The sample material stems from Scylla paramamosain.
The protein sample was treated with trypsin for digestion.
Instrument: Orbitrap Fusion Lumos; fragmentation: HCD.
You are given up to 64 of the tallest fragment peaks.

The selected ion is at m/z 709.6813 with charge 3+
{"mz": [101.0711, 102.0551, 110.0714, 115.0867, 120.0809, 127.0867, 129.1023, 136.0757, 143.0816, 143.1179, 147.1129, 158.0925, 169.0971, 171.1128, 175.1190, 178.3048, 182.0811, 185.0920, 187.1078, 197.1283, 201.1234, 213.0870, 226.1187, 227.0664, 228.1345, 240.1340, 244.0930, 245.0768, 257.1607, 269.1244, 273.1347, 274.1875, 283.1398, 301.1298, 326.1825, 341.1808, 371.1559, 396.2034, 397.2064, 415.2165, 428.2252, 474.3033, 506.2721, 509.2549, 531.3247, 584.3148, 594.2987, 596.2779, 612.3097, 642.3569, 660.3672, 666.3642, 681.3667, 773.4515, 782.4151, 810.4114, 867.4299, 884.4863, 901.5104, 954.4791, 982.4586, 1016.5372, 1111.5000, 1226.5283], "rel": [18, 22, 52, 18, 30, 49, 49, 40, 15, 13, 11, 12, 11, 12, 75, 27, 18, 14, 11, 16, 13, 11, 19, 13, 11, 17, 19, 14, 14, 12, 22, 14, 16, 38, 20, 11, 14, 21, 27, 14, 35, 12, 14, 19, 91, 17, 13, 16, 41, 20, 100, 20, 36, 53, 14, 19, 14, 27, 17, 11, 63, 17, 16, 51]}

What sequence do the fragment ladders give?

Precursor m/z 709.6813 at 3+ works out to 2126.022 Da neutral mass.

y series | from C-terminus | start H2O + H+ (19.018):
y1 175.1190: +156.1012 = R
y2 274.1875: +99.0685 = V
y4 474.3033: +200.1158 = possibly L/I + S, or T + V
y5 531.3247: +57.0214 = G
y6 660.3672: +129.0425 = E
y7 773.4515: +113.0843 = L/I
y8 901.5104: +128.0589 = Q
y9 1016.5372: +115.0268 = D
How far from the last y ion to MH+? 1110.49 = a gap of unknown composition

Take a proton (1.007) as the start and read the b series from the N-terminus:
b2 143.0816: +142.0743 = possibly A + A
b4 428.2252: +285.1436 = possibly E + R, or V + W
b6 612.3097: +184.0845 = possibly P + S
b8 810.4114: +198.1017 = possibly P + T
b9 867.4299: +57.0185 = G
b10 982.4586: +115.0287 = D
b11 1111.5000: +129.0414 = E
b12 1226.5283: +115.0283 = D

Partial sequence: <gap 142.0743><gap 285.1436><gap 184.0845><gap 198.1017>GDEDQLEG<gap 200.1158>VR. L = Leu or Ile.

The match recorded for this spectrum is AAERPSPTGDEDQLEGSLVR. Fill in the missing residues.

142.0743: AA, 142.074 by calculation
285.1436: ER, 285.144 by calculation
184.0845: PS, 184.085 by calculation
198.1017: PT, 198.100 by calculation
200.1158: SL, 200.116 by calculation
Calculated mass 2126.024 Da; observed 2126.022 Da.

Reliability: confident, 99%
Annotation: 101.0711 imm Q; 102.0551 imm E; 115.0867 a(2); 143.0816 b(2); 158.0925 y(1)-NH3; 175.1190 y(1); 185.0920 internal PS; 201.1234 internal SL; 227.0664 internal DE-H2O; 244.0930 internal DQ; 245.0768 internal DE; 257.1607 y(2)-NH3; 274.1875 y(2); 371.1559 internal PTGD; 428.2252 b(4); 474.3033 y(4); 531.3247 y(5); 584.3148 a(6); 594.2987 b(6)-H2O; 612.3097 b(6); 642.3569 y(6)-H2O; 660.3672 y(6); 773.4515 y(7); 782.4151 a(8); 810.4114 b(8); 867.4299 b(9); 884.4863 y(8)-NH3; 901.5104 y(8); 982.4586 b(10); 1016.5372 y(9); 1111.5000 b(11); 1226.5283 b(12)